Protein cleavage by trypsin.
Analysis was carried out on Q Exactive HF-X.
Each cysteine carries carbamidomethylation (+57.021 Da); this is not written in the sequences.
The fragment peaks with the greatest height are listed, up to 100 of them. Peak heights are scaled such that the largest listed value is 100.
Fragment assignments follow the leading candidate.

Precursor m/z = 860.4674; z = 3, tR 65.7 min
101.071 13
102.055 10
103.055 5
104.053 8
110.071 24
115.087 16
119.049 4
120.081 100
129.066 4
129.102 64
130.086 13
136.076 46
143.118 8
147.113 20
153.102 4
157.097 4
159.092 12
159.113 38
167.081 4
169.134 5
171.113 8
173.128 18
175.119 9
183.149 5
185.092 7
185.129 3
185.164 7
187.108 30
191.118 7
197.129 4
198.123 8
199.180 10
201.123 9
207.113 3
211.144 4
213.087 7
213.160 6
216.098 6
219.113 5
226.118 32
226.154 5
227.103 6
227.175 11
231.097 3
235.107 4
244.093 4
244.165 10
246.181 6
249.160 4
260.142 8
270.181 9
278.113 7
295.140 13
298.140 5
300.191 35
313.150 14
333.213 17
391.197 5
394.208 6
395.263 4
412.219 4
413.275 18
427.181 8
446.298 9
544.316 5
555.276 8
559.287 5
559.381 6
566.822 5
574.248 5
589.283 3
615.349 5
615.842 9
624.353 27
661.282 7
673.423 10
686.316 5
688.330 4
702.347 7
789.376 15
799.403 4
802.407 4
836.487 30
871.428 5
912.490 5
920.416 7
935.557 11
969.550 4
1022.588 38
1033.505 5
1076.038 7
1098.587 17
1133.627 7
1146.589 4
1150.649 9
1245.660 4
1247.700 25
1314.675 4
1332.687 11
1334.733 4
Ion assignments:
  147.113 y1
  246.181 y2
  333.213 y3
  446.298 y4
  559.381 y5
  673.423 y6
  836.487 y7
  935.557 y8
  1022.588 y9
  1150.649 y10
  1247.700 y11
  624.353 y11++
  1334.733 y12
  187.108 b2
  300.191 b3
  413.275 b4
  544.316 b5
  969.550 b9
  1098.587 b10
  1245.660 b11
  1332.687 b12
  129.102 y1-H2O
  130.086 y1-NH3
  1133.627 y10-NH3
  566.822 y10-H2O++
  615.349 y11-H2O++
  615.842 y11-NH3++
  395.263 b4-H2O
  1314.675 b12-H2O
  159.113 a2
  157.097 int SP-CO
  167.081 int SP-H2O
  173.128 int LS-CO
  185.092 int SP
  185.164 int VL-CO
  198.123 int PQ-CO
  199.180 int LL-CO
  201.123 int LS
  207.113 int FS-CO
  213.160 int VL
  216.098 int QS
  226.118 int PQ
  226.154 int KP
  227.103 int PE
  227.175 int LL
  235.107 int FS
  260.142 int MK
  278.113 int YN
  295.140 int SPQ-H2O
  298.140 int PEA
  313.150 int SPQ
  391.197 int YNL
  412.219 int PQSV
  427.181 int PEAE
  574.248 int PEAEF
  661.282 int PEAEFS
  101.071 imm Q
  102.055 imm E
  104.053 imm M
  120.081 imm F
  136.076 imm Y
Best hit: SVLLMKPEAEFSPQSVYNLLSVK
Conf.: very strong, 99%
Modified residues: none | Elemental formula: C118H191N27O35S | Mass error: +3.4 ppm | Intensity explained: 77% | Bond coverage: 18 of 22 | Precursor neutral mass: 2578.380 Da | Order not fixed by the main ion series: S1-V2, K6-A9